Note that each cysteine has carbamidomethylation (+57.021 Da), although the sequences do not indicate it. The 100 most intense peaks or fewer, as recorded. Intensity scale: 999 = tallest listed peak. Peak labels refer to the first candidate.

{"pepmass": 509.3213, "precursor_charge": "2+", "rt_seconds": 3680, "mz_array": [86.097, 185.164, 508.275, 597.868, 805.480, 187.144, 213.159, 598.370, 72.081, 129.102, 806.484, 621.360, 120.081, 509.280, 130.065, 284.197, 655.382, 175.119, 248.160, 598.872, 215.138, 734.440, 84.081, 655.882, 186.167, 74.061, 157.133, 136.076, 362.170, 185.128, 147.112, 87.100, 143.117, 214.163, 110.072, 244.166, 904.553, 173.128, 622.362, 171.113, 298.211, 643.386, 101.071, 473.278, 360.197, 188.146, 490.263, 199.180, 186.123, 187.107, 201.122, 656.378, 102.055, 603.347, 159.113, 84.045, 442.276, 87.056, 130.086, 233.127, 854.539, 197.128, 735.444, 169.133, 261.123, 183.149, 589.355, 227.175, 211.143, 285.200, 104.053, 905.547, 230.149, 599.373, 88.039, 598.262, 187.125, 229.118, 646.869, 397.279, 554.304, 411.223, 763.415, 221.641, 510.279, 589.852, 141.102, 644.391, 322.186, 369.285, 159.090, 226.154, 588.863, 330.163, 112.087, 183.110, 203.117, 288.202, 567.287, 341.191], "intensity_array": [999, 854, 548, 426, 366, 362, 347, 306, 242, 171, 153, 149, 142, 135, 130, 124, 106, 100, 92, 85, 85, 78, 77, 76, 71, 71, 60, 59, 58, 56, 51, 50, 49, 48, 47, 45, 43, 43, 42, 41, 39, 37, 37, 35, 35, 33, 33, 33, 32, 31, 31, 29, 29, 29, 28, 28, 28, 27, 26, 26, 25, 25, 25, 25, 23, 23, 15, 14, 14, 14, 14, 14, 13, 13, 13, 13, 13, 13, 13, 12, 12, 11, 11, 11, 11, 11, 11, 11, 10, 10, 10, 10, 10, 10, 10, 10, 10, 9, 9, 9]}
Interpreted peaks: y1 +K at 147.112, y2 +T at 248.160, y3 +Y at 411.223, y5 +LP at 621.360, y6 +I at 734.440, y7 +A at 805.480, y8 +V at 904.553, b2 +IV at 213.159, b3 +A at 284.197, b4 +I at 397.279, y1-H2O at 129.102, y1-NH3 at 130.086, y2-H2O at 230.149, y4-H2O at 490.263, y5-H2O at 603.347, a2 at 185.164, a4 at 369.285, internal VA-CO at 143.117, internal AI-CO at 157.133, internal VA at 171.113, internal LP-CO at 183.149, internal AI at 185.128, internal IL-CO at 199.180, internal LP at 211.143, internal IL at 227.175, internal PY-CO at 233.127, internal PY at 261.123, internal AIL at 298.211, internal PYT at 362.170, imm(V) at 72.081, imm(T) at 74.061, imm(K-NH3) at 84.081, imm(L/I) at 86.097, imm(Y) at 136.076, imm(L/I) iso1 at 87.100, a2 iso1 at 186.167, b2 iso1 at 214.163, b3 iso1 at 285.200, y5 iso1 at 622.362, y6 iso1 at 735.444, y7 iso1 at 806.484
Best match: IVAILPYTK
Posterior probability: 99%
Other contenders: none in contention
Calculated mass: 1016.6270 Da
Error: +1.0 ppm
Share of listed intensity explained: 58%
Backbone bonds with an ion: 7 of 8
Source protein: Ras GTPase-activating protein 1 (A0A7M7Q9Z1)
Order not shown by the fragments: L5-P6

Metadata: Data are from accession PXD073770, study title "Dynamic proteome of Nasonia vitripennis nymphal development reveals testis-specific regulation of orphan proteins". Material from Nasonia vitripennis was analysed. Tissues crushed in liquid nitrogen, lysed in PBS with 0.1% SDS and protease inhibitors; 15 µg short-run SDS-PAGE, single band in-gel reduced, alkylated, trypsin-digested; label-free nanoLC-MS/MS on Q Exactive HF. The proteins were cleaved with trypsin. The mass spectrometer used for acquisition was Q Exactive HF.